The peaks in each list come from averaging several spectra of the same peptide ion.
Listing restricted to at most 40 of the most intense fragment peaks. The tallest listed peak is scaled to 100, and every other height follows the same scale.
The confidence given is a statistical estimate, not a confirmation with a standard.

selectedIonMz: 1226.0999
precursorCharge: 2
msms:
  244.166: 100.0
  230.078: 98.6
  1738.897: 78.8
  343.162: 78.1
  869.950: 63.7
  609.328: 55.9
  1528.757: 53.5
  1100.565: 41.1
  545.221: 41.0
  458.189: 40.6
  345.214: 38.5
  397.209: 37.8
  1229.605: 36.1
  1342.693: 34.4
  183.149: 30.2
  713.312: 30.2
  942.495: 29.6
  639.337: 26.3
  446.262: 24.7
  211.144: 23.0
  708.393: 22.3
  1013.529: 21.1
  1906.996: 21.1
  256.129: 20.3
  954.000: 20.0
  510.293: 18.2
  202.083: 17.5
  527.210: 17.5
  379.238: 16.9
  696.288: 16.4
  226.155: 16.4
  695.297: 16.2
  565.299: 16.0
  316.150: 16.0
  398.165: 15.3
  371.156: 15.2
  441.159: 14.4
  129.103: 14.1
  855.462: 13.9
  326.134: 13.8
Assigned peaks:
244.166,y2
230.078,b2
1738.897,y16
343.162,b3
869.950,y16++
609.328,y5
1528.757,y14
1100.565,y10
545.221,b5
458.189,b4
345.214,y3
397.209,internal PLGE
1229.605,y11
1342.693,y12
183.149,internal PL-CO
713.312,b7
942.495,y8
639.337,internal PLGELE
446.262,y4
211.144,internal PL
708.393,y6
1013.529,y9
1906.996,y18
256.129,internal SPA
954.000,y18++
510.293,internal PLGEL
202.083,a2
527.210,b5-H2O
379.238,internal PAPL
696.288,b7-NH3
226.155,y2-H2O
695.297,b7-H2O
565.299,internal PAPLGE
316.150,internal LDS
371.156,internal DSPA
441.159,b4-NH3
129.103,y1-H2O
855.462,y7
326.134,b3-NH3
Match: NDLDSPAPLGELESASFVYTTPK
Assignment confidence: 99%
Not ruled out: n/a
Molecular formula: C109H167N25O39

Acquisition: Sample: Escherichia coli. Fragmentation technique: HCD.